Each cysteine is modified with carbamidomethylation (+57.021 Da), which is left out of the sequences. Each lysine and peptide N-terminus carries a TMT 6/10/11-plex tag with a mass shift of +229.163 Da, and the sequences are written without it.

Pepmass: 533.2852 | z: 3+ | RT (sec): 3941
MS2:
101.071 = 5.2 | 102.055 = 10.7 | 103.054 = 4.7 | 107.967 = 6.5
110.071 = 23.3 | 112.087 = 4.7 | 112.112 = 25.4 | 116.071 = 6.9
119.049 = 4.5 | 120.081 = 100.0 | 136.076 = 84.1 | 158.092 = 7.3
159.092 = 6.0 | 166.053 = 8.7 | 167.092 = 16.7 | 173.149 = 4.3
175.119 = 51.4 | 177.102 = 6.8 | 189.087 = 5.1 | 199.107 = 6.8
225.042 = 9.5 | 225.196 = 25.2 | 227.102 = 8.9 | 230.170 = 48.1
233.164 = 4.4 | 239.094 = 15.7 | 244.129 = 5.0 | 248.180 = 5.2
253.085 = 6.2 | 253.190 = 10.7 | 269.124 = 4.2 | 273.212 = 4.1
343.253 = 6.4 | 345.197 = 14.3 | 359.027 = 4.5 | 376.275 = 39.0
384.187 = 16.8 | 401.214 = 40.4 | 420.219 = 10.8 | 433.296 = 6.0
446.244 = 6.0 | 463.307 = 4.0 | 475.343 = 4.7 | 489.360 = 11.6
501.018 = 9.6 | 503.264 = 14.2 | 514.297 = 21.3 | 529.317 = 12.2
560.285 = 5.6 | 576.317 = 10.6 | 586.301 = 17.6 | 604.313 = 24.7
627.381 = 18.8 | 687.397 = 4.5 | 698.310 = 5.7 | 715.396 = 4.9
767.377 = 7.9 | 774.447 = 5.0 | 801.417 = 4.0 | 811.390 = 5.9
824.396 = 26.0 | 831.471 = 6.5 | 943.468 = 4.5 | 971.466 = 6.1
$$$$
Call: DTGTYGFLLPER, probability 99%
Modifications: only the fixed ones
Elemental formula: C70[13C]4H113N16[15N]O22
Explained intensity: 61%
Cleavages seen: 10 of 11
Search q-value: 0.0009
From protein: Carboxypeptidase B2 (CPB2, Q96IY4)
Location: 388-399
Species: Homo sapiens
Ion assignments: 102.055 imm E, 112.087 imm R-NH3, 120.081 imm F, 136.076 imm Y, 158.092 y1-NH3, 175.119 y1, 199.107 int PE-CO, 227.102 int PE, 230.170 tag ion, 345.197 b1, 384.187 y3-NH3, 401.214 y3, 446.244 b2, 503.264 b3, 514.297 y4, 576.317 a4, 586.301 b4-H2O, 604.313 b4, 627.381 y5, 767.377 b5, 774.447 y6, 824.396 b6, 831.471 y7, 943.468 a7, 971.466 b7

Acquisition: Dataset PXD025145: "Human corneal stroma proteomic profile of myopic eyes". The sample was sourced from Homo sapiens. Conditions of this sample: run type: fraction series; material: corneal stroma tissue (surgical lenticule); clinical group: myopia; tmt channels: low myopia (3 pools) and high myopia (3 pools); fraction: fraction 5. Peptides were generated by digestion with trypsin. Instrument: Q Exactive; fragmentation: HCD.